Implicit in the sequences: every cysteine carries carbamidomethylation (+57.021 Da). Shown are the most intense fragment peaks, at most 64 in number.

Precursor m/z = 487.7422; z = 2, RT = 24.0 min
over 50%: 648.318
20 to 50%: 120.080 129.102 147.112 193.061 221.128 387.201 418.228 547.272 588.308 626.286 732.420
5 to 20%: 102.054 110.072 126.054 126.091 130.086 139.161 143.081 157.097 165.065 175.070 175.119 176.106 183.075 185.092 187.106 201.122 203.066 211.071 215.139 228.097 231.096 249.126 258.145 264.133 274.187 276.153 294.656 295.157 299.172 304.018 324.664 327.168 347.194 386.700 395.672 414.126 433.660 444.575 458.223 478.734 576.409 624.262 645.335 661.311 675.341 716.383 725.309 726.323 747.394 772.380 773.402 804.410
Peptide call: (+42.01)-QGVTEAAEK
Confidence: 99%
Modifications: acetylation on the N-terminus
Elemental formula: C40H67N11O17
Mass error: -1.8 ppm
Intensity explained: 41%
Cleavages seen: 8 of 8
Order not shown by the fragments: none
Identified fragments: 102.054 (immonium E) | 129.102 (y1-H2O) | 130.086 (y1-NH3) | 143.081 (a1) | 147.112 (y1) | 211.071 (b2-NH3) | 228.097 (b2) | 258.145 (y2-H2O) | 276.153 (y2) | 299.172 (a3) | 324.664 (y6(2+)) | 327.168 (b3) | 347.194 (y3) | 418.228 (y4) | 478.734 (precursor-H2O(2+)) | 547.272 (y5) | 648.318 (y6) | 747.394 (y7) | 804.410 (y8)

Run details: Sample: Homo sapiens. Peptides were produced with trypsin as the protease. Method used for fragmentation: HCD.